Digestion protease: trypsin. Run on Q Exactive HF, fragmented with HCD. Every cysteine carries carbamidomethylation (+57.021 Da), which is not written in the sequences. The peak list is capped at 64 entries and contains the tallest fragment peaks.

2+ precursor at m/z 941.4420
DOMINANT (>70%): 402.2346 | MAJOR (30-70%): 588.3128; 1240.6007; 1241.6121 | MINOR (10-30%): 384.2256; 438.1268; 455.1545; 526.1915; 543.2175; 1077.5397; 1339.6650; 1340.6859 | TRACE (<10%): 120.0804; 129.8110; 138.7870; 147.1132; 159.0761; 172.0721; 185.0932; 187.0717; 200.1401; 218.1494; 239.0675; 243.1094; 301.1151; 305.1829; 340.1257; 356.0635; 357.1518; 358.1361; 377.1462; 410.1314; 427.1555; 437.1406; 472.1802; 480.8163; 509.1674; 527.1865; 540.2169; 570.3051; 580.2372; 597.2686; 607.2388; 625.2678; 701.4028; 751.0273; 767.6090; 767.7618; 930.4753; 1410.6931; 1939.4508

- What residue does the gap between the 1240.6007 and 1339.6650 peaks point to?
  Observed difference: 99.0643. Matching residue: valine (V). Residue mass: 99.0684.

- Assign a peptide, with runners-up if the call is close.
  DANGNAVYFNDIWPSAK - 0.99

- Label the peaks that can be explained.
  immonium F at 120.0804 | y1 at 147.1132 | a2 at 159.0761 | internal-NG at 172.0721 | internal-PS at 185.0932 | b2 at 187.0717 | y2-H2O at 200.1401 | y2 at 218.1494 | internal-ANG at 243.1094 | b3 at 301.1151 | y3 at 305.1829 | b4-H2O at 340.1257 | internal-ANGN at 357.1518 | b4 at 358.1361 | internal-FND at 377.1462 | y4-H2O at 384.2256 | y4 at 402.2346 | b5-NH3 at 455.1545 | b5 at 472.1802 | b6-NH3 at 526.1915 | b6 at 543.2175 | y5-H2O at 570.3051 | y5 at 588.3128 | y6 at 701.4028 | y8 at 930.4753 | y9 at 1077.5397 | y10 at 1240.6007 | y10 isotope at 1241.6121 | y11 at 1339.6650

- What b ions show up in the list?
  b2, b3, b4, b5 and b6.